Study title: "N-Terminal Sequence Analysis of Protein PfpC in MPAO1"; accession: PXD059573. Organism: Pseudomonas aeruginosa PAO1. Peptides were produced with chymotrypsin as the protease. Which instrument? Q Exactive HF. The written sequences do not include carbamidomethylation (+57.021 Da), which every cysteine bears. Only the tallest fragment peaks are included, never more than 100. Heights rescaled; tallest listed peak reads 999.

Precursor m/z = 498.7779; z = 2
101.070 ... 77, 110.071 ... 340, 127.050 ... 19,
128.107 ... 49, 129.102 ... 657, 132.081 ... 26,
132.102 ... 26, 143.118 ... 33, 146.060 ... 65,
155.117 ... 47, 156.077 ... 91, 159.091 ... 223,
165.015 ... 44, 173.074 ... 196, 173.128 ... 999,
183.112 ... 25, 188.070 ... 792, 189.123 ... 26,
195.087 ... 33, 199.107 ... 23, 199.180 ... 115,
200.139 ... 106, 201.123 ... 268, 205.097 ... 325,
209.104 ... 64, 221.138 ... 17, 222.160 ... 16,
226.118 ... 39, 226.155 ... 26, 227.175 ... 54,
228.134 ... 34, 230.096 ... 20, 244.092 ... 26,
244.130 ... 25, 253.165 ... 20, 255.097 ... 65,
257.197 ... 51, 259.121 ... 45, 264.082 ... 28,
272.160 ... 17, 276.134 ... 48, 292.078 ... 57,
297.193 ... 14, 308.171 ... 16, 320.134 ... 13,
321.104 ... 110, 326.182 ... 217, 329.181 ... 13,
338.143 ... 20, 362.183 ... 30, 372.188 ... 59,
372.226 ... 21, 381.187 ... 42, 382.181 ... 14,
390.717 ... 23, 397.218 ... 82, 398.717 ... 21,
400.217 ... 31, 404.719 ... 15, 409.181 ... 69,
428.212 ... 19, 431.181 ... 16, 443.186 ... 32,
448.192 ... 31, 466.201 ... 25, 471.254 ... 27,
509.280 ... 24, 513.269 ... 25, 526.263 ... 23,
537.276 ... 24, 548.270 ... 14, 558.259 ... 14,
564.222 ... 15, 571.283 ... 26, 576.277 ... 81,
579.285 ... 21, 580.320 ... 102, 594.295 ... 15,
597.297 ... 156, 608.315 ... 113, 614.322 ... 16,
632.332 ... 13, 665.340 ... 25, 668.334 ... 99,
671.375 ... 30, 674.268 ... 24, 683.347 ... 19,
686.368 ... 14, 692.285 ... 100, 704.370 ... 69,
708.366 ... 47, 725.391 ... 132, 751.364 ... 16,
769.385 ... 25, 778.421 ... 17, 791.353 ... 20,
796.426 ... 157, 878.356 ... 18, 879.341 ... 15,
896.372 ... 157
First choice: TVAKAEAHGL
Assignment confidence: 0.99
Molecular formula: C43H73N13O14; Monoisotopic mass: 995.5400 Da; Error: +1.3 ppm; Intensity explained: 35%; Bonds covered: 8 of 9; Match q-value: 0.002; Cleavage: one end was not made by the enzyme; Order taken from the database: T1-V2
Peak assignments: 110.07 imm H, 132.10 y1, 173.13 a2, 183.11 b2-H2O, 189.12 y2, 201.12 b2, 272.16 b3, 308.17 y3-H2O, 320.13 int(EAH-H2O), 326.18 y3, 329.18 int(KAE), 338.14 int(EAH), 397.22 y4, 398.72 y8++, 400.22 int(AKAE), 404.72 b8++, 409.18 int(AEAH), 526.26 y5, 579.29 y6-H2O, 597.30 y6, 671.38 b7, 708.37 y7-NH3, 725.39 y7, 778.42 y8-H2O, 796.43 y8